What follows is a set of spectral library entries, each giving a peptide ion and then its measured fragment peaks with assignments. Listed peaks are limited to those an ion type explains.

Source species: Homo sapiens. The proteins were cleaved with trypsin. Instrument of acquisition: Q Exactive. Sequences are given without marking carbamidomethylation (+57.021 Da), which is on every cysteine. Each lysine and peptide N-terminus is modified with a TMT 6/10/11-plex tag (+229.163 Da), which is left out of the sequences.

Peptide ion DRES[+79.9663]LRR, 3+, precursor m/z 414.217
{112.09, 54} "immonium R-NH3"
{157.11, 14} "y1-H2O"
{158.09, 17} "y1-NH3"
{175.12, 100} "y1"
{230.17, 18} "tag ion"
{251.15, 28} "b2^2"
{257.17, 12} "y4-H3PO4^2"
{315.67, 9} "b3^2"
{321.69, 9} "y5-H3PO4^2"
{345.20, 40} "b1"
{350.18, 31} "b4-H3PO4^2"
{381.56, 15} "precursor-H3PO4^3"
{484.27, 27} "b2-NH3"
{484.78, 11} "b6-H3PO4^2"
{613.31, 15} "b3-NH3"
Reliability: very high

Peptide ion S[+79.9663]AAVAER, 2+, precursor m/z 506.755
{112.09, 21} "immonium R-NH3"
{158.09, 22} "y1-NH3"
{175.12, 100} "y1"
{230.17, 45} "tag ion"
{287.13, 8} "y2-NH3"
{304.16, 17} "y2"
{370.23, 14} "b2-H3PO4"
{397.17, 6} "b1"
{457.77, 41} "precursor-H3PO4^2"
{545.30, 6} "y5"
{611.37, 12} "b5-H3PO4"
{616.34, 12} "y6"
Reliability: high

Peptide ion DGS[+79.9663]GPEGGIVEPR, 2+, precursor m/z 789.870
{112.09, 13} "immonium R-NH3"
{155.08, 5} "int GP"
{158.09, 16} "y1-NH3"
{175.12, 55} "y1"
{227.10, 7} "int PE"
{230.17, 55} "tag ion"
{254.16, 7} "y2-H2O"
{255.14, 28} "y2-NH3"
{272.17, 100} "y2"
{284.12, 4} "int GPE"
{345.20, 23} "b1"
{402.22, 9} "b2"
{471.24, 24} "b3-H3PO4"
{528.26, 12} "b4-H3PO4"
{727.41, 17} "y7"
{740.88, 34} "precursor-H3PO4^2"
{754.36, 10} "b6-H3PO4"
{868.40, 20} "b8-H3PO4"
{981.49, 13} "b9-H3PO4"
{1010.53, 13} "y10"
{1079.55, 4} "y11-H3PO4"
{1080.55, 7} "b10-H3PO4"
{1136.57, 22} "y12-H3PO4"
{1209.60, 12} "b11-H3PO4"
Reliability: very high

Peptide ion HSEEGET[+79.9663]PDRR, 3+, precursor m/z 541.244
{110.07, 41} "immonium H"
{112.09, 20} "immonium R-NH3"
{157.11, 5} "y1-H2O"
{158.09, 8} "y1-NH3"
{166.11, 100} "y2^2"
{175.12, 78} "y1"
{184.12, 12} "b1^2"
{187.07, 6} "int EG"
{213.09, 8} "int PD"
{218.63, 6} "b2-H2O^2"
{227.63, 13} "b2^2"
{230.17, 49} "tag ion"
{263.64, 10} "y4-NH3^2"
{272.15, 50} "y4^2"
{283.15, 9} "b3-H2O^2"
{292.15, 10} "b3^2"
{313.21, 7} "y2-H2O"
{313.67, 19} "y5-H3PO4^2"
{314.19, 19} "y2-NH3"
{331.22, 16} "y2"
{339.23, 13} "a1"
{356.68, 5} "b4^2"
{367.23, 44} "b1"
{369.19, 6} "int PDR"
{385.19, 6} "b5^2"
{406.70, 11} "y7-H3PO4^2"
{426.27, 5} "a2"
{429.22, 6} "y3-NH3"
{436.25, 6} "b2-H2O"
{454.26, 19} "b2"
{508.58, 35} "precursor-H3PO4^3"
{525.29, 5} "y4-H2O"
{526.27, 13} "y4-NH3"
{555.31, 11} "a3"
{579.26, 6} "y10-H3PO4^2"
{583.30, 26} "b3"
{712.34, 16} "b4"
{769.37, 16} "b5"
{870.42, 8} "a6"
{898.41, 7} "b6"
{981.44, 14} "b7-H3PO4"
{1193.52, 5} "b9-H3PO4"
Reliability: very high